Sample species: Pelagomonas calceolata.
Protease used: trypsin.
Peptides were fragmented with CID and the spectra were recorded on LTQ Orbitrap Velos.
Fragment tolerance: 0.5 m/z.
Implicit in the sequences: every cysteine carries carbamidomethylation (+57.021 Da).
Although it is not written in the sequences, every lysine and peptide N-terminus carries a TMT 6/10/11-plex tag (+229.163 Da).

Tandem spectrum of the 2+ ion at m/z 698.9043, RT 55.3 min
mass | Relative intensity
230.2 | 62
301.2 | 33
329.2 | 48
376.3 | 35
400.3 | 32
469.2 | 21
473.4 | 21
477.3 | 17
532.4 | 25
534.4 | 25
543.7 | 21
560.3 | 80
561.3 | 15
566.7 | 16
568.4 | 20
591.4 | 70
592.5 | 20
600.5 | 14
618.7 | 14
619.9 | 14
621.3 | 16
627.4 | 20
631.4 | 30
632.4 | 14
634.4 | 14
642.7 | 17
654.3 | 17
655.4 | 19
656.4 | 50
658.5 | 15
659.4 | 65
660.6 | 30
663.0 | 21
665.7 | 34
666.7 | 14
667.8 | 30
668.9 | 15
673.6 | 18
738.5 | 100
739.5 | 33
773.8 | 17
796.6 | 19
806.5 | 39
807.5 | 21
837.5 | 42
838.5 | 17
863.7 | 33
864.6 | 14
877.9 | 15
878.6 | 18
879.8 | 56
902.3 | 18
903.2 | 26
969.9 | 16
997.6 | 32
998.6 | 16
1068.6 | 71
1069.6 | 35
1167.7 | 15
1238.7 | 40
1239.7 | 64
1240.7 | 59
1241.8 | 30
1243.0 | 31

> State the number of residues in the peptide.
It contains 9 residues.

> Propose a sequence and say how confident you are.
VACVFGGTK
Conf.: confident
Other candidates: n/a

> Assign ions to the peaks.
y1 at 376.3, y2 at 477.3, y3 at 534.4, y4 at 591.4, y5 at 738.5, y6 at 837.5, y7 at 997.6, y8 at 1068.6, b1 at 329.2, b2 at 400.3, b3 at 560.3, b4 at 659.4, b5 at 806.5, a1 at 301.2, a3 at 532.4, a4 at 631.4, b3 isotope at 561.3, y4 isotope at 592.5, b4 isotope at 660.6, y5 isotope at 739.5, b5 isotope at 807.5, y6 isotope at 838.5, y7 isotope at 998.6, y8 isotope at 1069.6

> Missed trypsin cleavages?
None present.

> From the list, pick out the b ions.
b1, b2, b3, b4 and b5.